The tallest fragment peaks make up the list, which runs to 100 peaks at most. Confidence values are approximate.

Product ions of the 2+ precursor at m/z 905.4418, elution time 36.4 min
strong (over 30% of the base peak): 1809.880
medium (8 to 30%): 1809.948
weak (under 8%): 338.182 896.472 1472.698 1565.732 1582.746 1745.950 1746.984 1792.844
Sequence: NLPGQ[+0.9840]FERETIADYR
Probability correct: 0.50
Ions assigned:
  1809.880 p
  338.182 y2
  1472.698 b13
  1582.746 y13
  1565.732 y13-NH3

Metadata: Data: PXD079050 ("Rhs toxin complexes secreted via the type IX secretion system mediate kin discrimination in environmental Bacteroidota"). The biological material was derived from Chryseobacterium nematophagum. Conditions of this sample: material: culture supernatant (secreted proteins); genotype: wild type; time: overnight culture; extract: TCA precipitation. Digestion enzyme: trypsin. Spectrometer: timsTOF HT.